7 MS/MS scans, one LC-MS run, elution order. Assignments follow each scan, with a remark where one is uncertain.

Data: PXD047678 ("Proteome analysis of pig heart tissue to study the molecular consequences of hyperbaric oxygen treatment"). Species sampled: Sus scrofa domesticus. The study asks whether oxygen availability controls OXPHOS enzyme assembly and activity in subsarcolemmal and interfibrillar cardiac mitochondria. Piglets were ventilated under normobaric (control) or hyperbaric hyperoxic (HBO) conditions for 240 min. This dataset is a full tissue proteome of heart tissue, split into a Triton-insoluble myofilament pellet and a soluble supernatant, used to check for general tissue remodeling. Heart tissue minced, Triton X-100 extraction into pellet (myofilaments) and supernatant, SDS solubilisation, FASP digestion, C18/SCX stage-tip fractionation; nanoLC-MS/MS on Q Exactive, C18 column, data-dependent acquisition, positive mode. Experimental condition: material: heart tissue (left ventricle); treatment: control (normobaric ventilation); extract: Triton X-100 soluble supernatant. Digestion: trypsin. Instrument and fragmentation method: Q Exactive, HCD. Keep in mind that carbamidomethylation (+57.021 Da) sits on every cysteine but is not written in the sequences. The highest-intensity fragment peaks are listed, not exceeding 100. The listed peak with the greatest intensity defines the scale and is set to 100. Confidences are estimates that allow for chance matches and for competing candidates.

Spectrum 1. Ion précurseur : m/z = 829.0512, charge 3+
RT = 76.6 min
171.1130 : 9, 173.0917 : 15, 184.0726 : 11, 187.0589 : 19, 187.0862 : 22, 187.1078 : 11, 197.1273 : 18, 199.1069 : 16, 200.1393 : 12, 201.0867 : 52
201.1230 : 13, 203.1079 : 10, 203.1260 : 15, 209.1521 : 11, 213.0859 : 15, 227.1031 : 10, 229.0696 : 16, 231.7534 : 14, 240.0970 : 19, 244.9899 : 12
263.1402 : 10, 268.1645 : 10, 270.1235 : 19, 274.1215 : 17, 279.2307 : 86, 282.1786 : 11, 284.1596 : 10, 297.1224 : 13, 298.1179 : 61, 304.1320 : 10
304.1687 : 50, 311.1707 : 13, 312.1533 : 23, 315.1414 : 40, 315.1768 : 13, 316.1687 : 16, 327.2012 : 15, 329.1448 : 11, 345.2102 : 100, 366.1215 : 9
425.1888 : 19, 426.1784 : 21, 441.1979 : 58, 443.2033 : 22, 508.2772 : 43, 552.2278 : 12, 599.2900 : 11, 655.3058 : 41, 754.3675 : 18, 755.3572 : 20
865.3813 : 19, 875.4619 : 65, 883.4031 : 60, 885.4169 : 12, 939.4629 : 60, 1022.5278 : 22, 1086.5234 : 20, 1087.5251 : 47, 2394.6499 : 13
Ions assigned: [(345.21, "y3 +PTK"), (508.28, "y4 +Y"), (655.31, "y5 +M[Oxidation]"), (754.37, "y6 +V"), (939.46, "y9 +GGA"), (1086.52, "y10 +F"), (865.38, "y15^2"), (315.14, "b2 +QW"), (443.20, "b3 +Q"), (883.40, "b7"), (327.20, "y3-18"), (875.46, "y9-64"), (1022.53, "y10-64"), (599.29, "y11-17^2"), (298.12, "b2-17"), (425.19, "b3-18"), (426.18, "b3-17"), (312.15, "internal PDV"), (329.14, "internal AEQ"), (441.20, "internal PDVE"), (1087.53, "y10 13C")]
Peptide: QWQPDVEWAEQFGGAVM[Oxidation]YPTK selected as M+2 95%

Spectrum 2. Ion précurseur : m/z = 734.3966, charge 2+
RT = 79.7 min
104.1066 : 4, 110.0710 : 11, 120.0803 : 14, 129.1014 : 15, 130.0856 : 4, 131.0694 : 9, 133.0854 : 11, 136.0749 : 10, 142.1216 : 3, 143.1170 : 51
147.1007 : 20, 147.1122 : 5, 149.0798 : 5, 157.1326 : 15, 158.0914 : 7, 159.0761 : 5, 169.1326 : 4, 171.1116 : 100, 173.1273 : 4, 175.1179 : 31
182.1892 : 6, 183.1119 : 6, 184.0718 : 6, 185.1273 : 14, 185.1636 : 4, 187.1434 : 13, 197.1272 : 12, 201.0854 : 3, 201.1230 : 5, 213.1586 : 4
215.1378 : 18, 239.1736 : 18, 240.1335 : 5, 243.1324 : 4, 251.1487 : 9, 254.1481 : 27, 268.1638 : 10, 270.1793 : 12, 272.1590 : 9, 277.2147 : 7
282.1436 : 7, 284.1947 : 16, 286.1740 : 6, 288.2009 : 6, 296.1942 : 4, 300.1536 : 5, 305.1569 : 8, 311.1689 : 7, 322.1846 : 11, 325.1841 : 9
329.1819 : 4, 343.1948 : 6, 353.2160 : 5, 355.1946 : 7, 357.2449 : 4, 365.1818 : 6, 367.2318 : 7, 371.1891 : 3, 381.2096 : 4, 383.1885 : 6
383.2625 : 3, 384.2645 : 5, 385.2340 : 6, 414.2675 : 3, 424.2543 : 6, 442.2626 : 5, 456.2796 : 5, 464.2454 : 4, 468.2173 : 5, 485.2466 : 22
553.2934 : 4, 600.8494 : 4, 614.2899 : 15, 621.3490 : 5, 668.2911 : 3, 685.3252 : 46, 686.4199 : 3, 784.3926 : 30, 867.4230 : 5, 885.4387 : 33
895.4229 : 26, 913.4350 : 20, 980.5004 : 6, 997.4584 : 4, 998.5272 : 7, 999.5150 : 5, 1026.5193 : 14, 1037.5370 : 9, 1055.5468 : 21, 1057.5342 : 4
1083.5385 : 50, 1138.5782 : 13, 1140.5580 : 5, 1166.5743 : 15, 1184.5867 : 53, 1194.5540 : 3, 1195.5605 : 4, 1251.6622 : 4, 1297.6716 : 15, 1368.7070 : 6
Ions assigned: [(175.12, "y1 +R"), (322.18, "y2 +F"), (485.25, "y3 +Y"), (614.29, "y4 +E"), (685.33, "y5 +A"), (784.39, "y6 +V"), (913.44, "y7 +T[Formyl]"), (1026.52, "y8 +L"), (1083.54, "y9 +G"), (1184.59, "y10 +T"), (1297.67, "y11 +L"), (1368.71, "y12 +A"), (171.11, "b2 +VA"), (284.19, "b3 +L"), (442.26, "b5 +TG"), (158.09, "y1-17"), (305.16, "y2-17"), (468.22, "y3-17"), (895.42, "y7-18"), (1166.57, "y10-18"), (367.23, "b4-18"), (424.25, "b5-18"), (143.12, "a2"), (414.27, "a5"), (157.13, "internal AL-28"), (159.08, "internal TG"), (185.13, "internal AL"), (187.14, "internal LT-28"), (197.13, "internal LT-18"), (201.09, "internal AE"), (215.14, "internal LT"), (243.13, "internal LT[Formyl]"), (254.15, "internal LTG-18"), (268.16, "internal ALT-18"), (272.16, "internal LTG"), (282.14, "internal GLT[Formyl]-18"), (286.17, "internal ALT"), (300.15, "internal GLT[Formyl]"), (343.19, "internal ALTG"), (120.08, "immonium F"), (136.07, "immonium Y")]
Peptide: VALTGLT[Formyl]VAEYFR 85%

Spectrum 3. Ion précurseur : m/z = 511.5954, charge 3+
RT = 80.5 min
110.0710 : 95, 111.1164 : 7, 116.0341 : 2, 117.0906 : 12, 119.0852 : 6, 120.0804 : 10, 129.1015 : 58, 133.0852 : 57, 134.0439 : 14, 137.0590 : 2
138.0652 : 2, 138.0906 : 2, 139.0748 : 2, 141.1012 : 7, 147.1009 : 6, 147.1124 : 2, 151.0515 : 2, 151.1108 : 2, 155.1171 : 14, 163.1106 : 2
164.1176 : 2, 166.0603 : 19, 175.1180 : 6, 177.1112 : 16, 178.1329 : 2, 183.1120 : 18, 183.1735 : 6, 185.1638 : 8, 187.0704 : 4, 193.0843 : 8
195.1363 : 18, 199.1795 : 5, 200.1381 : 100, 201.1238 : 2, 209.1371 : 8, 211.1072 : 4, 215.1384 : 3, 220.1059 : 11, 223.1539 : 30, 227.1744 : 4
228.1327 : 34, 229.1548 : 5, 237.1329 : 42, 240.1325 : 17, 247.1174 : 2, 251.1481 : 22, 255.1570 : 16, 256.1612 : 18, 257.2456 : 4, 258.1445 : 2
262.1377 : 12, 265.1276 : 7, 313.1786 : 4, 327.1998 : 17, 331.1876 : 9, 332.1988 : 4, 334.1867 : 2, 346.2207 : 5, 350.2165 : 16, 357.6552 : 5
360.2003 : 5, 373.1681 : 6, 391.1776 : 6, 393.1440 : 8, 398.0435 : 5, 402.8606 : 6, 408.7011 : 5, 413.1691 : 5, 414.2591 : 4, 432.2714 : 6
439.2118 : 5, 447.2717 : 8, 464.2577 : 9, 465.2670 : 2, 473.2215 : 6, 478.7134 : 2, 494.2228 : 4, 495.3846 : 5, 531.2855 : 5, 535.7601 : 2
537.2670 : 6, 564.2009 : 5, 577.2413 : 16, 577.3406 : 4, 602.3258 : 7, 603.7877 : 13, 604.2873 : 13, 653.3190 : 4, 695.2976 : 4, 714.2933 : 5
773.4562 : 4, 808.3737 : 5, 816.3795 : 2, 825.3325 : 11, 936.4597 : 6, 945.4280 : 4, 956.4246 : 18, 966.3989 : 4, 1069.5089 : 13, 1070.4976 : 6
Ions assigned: [(134.04, "y1 +D"), (262.14, "y2 +K"), (391.18, "y3 +E"), (577.24, "y5 +GE"), (714.29, "y6 +H"), (357.66, "y6^2"), (956.42, "y8 +IT[Formyl]"), (478.71, "y8^2"), (1069.51, "y9 +I"), (603.79, "y10^2 +H"), (402.86, "y10^3"), (653.32, "y11^2 +V"), (228.13, "b2 +NL"), (327.20, "b3 +V"), (464.26, "b4 +H"), (577.34, "b5 +I"), (116.03, "y1-18"), (373.17, "y3-18"), (825.33, "y7-18"), (413.17, "y7-18^2"), (211.11, "b2-17"), (200.14, "a2"), (350.22, "internal LVH"), (110.07, "immonium H"), (604.29, "y10^2 13C")]
Peptide: NLVHIIT[Formyl]HGEEKD 90%

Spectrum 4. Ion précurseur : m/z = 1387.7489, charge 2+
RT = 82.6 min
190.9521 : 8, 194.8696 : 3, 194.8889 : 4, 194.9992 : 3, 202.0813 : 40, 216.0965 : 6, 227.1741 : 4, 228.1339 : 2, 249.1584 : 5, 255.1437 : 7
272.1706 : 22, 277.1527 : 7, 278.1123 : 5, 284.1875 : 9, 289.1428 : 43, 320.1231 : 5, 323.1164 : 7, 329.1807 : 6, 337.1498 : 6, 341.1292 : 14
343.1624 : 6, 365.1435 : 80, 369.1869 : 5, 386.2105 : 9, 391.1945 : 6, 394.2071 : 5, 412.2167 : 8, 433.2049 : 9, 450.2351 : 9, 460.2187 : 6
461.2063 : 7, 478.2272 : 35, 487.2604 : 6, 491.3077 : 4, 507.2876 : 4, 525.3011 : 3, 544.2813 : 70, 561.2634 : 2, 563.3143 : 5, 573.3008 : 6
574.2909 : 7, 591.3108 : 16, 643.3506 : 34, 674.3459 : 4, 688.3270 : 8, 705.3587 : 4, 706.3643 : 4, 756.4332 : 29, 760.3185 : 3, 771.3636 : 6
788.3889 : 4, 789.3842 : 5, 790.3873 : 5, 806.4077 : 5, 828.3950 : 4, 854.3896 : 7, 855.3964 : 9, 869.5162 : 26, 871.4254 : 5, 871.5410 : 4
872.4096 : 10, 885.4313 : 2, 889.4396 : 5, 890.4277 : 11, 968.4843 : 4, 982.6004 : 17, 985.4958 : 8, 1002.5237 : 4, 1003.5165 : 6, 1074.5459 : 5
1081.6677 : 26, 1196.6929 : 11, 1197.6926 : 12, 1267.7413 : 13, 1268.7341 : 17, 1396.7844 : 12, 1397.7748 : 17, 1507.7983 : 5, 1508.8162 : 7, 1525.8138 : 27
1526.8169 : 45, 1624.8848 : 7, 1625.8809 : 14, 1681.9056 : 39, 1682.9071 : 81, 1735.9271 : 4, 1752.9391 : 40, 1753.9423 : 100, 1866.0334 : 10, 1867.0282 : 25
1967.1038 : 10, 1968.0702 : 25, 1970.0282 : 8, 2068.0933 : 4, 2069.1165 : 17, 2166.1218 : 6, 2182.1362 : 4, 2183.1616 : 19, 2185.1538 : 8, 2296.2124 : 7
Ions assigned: [(272.17, "y2 +PR"), (386.21, "y3 +N"), (487.26, "y4 +T"), (544.28, "y5 +G"), (643.35, "y6 +V"), (756.43, "y7 +L"), (869.52, "y8 +L"), (982.60, "y9 +I"), (1081.67, "y10 +V"), (1196.69, "y11 +D"), (1267.74, "y12 +A"), (1396.78, "y13 +E"), (1525.81, "y14 +E"), (1624.88, "y15 +V"), (1681.91, "y16 +G"), (1752.94, "y17 +A"), (1866.03, "y18 +I"), (202.08, "b2 +SN"), (365.14, "b3 +Y"), (478.23, "b4 +L"), (591.31, "b5 +L"), (705.36, "b6 +N"), (806.41, "b7 +T"), (255.14, "y2-17"), (369.19, "y3-17"), (1507.80, "y14-18"), (1735.93, "y17-17"), (460.22, "b4-18"), (461.21, "b4-17"), (573.30, "b5-18"), (688.33, "b6-17"), (788.39, "b7-18"), (889.44, "b8-18"), (890.43, "b8-17"), (1002.52, "b9-18"), (1074.55, "b10-17"), (337.15, "a3"), (450.24, "a4"), (563.31, "a5"), (216.10, "internal NT"), (227.17, "internal LL"), (228.13, "internal LN"), (249.16, "internal YL-28"), (277.15, "internal YL"), (278.11, "internal NY"), (329.18, "internal LNT"), (391.19, "internal NYL"), (706.36, "b6 13C"), (1197.69, "y11 13C"), (1268.73, "y12 13C"), (1526.82, "y14 13C"), (1625.88, "y15 13C"), (1682.91, "y16 13C"), (1753.94, "y17 13C"), (1867.03, "y18 13C")]
Peptide: SNYLLNTTIAGVEEADVILLVGTNPR selected as M+2 99%

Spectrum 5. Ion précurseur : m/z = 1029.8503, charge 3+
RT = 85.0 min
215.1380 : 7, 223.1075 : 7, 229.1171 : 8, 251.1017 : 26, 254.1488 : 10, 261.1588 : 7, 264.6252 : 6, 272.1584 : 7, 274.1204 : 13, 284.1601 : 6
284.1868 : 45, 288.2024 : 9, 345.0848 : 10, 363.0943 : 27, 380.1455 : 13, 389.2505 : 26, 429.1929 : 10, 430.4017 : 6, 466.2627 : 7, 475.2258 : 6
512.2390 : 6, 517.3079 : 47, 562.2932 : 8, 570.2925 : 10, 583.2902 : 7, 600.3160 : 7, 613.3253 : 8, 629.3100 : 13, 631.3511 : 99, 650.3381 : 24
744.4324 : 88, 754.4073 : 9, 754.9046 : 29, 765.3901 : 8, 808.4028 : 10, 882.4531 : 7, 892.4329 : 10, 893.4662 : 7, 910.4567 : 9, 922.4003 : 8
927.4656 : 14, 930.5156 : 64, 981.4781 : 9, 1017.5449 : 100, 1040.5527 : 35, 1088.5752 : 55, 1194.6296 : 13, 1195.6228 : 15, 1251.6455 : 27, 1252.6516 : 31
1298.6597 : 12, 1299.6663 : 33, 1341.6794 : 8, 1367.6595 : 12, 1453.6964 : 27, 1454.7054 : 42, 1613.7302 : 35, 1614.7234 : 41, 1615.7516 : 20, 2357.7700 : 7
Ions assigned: [(288.20, "y2 +IR"), (389.25, "y3 +T"), (517.31, "y5 +GA"), (631.35, "y6 +N"), (744.43, "y7 +I"), (930.52, "y8 +W"), (1017.54, "y9 +S"), (1088.58, "y10 +A"), (1251.65, "y11 +Y"), (1453.70, "y13 +SD"), (1613.73, "y14 +C"), (272.16, "b3 +LGT"), (629.31, "b6 +VEE"), (927.47, "b9 +LAN"), (1040.55, "b10 +L"), (254.15, "b3-18"), (910.46, "b9-17"), (1194.63, "b12-18"), (1195.62, "b12-17"), (1341.68, "b13-18"), (215.14, "internal TI"), (229.12, "internal VE"), (261.16, "internal FL"), (274.12, "internal LC"), (345.08, "internal CSD-18"), (363.09, "internal CSD"), (1252.65, "y11 13C"), (1454.71, "y13 13C"), (1614.72, "y14 13C")]
Peptide: LGTVEELANLATFLCSDYASWINGATIR selected as M+2 99%

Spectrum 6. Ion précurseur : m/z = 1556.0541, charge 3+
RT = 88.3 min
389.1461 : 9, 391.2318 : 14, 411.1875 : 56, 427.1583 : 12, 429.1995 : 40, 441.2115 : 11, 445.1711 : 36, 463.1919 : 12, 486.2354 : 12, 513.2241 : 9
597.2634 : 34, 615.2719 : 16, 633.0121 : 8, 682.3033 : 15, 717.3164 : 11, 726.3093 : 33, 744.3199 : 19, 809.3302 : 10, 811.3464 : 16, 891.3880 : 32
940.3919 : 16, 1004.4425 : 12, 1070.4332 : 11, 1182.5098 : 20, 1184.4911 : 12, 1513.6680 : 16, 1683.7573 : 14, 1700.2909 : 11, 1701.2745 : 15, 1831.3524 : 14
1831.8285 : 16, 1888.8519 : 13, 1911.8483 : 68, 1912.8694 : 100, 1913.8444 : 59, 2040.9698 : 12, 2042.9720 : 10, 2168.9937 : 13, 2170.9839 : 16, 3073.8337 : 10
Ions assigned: [(391.23, "y3 +FPK"), (682.30, "y5 +CM"), (811.35, "y6 +E"), (940.39, "y7 +E"), (1182.51, "y9 +LE"), (1513.67, "y12 +MSI"), (1683.76, "y14 +GI"), (1911.85, "y16 +PM"), (2168.99, "y18 +EK"), (1700.29, "y29^2"), (1831.35, "y31^2 +DF"), (429.20, "b4"), (615.27, "b5 +W"), (744.32, "b6 +E"), (891.39, "b7 +F"), (411.19, "b4-18"), (597.26, "b5-18"), (726.31, "b6-18"), (389.15, "internal CID"), (427.16, "internal EWE-18"), (445.17, "internal EWE"), (486.24, "internal GIEW")]
Peptide: EGIEWEFIDFGMDLQ[Deamidated]ACIDLIEKPMGIMSILEEECMFPK selected as M+1 60% or EGIEWEFIDFGMDLQACIDLIEKPMGIMSILEEECMFPK selected as M+2 30%
The 1 Da shift has two readings: isotope or deamidation.

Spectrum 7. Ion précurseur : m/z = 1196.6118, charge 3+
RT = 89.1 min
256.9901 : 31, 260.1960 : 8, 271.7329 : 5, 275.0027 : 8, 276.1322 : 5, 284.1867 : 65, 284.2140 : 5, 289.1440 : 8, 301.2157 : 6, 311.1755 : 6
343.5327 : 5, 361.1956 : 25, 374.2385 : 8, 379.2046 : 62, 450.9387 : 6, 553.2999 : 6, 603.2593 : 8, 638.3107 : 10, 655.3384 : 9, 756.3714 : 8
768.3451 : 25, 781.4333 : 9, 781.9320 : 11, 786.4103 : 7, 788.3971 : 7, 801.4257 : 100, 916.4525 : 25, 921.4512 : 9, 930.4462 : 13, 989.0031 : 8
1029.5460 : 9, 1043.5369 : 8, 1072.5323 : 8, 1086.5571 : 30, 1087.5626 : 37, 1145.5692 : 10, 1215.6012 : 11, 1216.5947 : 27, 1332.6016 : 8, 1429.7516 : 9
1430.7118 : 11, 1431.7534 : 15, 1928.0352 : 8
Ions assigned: [(260.20, "y2 +LK"), (374.24, "y3 +N"), (801.43, "y7"), (916.45, "y8 +D"), (1086.56, "y10 +GI"), (1215.60, "y11 +E"), (768.35, "b6"), (1087.56, "y10 13C"), (1216.59, "y11 13C")]
Peptide: VMCTYLITSVTSLTEELTITIEGIDPQMANLK selected as M+3 90%